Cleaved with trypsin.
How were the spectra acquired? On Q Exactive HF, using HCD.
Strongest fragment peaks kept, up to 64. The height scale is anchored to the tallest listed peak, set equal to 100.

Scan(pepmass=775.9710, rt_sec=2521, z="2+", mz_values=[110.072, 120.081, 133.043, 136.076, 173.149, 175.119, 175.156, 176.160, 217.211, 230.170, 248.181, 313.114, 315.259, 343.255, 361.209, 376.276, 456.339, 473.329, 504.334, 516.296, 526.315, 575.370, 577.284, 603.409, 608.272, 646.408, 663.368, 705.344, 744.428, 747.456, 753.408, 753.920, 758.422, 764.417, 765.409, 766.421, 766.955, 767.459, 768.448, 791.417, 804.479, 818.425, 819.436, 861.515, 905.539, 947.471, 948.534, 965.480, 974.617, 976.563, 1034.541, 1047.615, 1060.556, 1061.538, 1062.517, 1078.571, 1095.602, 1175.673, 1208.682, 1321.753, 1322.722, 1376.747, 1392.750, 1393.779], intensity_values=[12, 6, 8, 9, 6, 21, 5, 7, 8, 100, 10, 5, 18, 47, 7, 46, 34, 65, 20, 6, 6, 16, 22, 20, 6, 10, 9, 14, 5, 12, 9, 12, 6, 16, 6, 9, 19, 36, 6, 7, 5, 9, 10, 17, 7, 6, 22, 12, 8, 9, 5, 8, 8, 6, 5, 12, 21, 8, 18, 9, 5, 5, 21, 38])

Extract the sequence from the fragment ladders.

The precursor ion at m/z 775.9710 carries charge 2+, so its neutral mass is 1549.927 Da.

y series (read from the C-terminus; start 19.018, water plus a proton):
y1 376.276: +357.258 = K(+229.16)
y2 504.334: +128.058 = Q
y3 575.370: +71.036 = A
y4 646.408: +71.038 = A
y5 747.456: +101.048 = T
y7 948.534: +201.078 = possibly N + S
y8 1095.602: +147.068 = F
y9 1208.682: +113.080 = L/I
Remaining mass between the last y ion and MH+: 342.25 = L/I with the terminal +229.16

b ions, from the N-terminus, starting at a proton (1.007):
b1 343.255: +342.248 = L/I with the terminal +229.16
b2 456.339: +113.084 = L/I
b3 603.409: +147.070 = F
b5 804.479: +201.070 = possibly N + S
b6 905.539: +101.060 = T
b7 976.563: +71.024 = A
b8 1047.615: +71.052 = A
b9 1175.673: +128.058 = Q
From the last b ion to the whole peptide (MH+ - H2O): 357.25 = K(+229.16)

Putting the steps together: (tmt)-LLF[201.070]TAAQK(tmt). This is not a full sequence. Read L as L or I.

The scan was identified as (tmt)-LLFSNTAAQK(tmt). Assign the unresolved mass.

201.070 Da is SN, whose residues add up to 201.075.
The whole peptide comes to 1549.923 Da, against 1549.927 measured.

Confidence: 99%
Peak labels: 230.17 intact tag, 343.26 b1, 376.28 y1, 767.46 p-NH3++, 456.34 b2, 948.53 y7, 1095.60 y8, 603.41 b3, 504.33 y2, 766.96 p-H2O++, 1208.68 y9, 315.26 a1, 575.37 y3, 1078.57 y8-NH3, 747.46 y5, 646.41 y4, 976.56 b7, 1047.62 b8, 1175.67 b9, 905.54 b6, 120.08 imm(F), 804.48 b5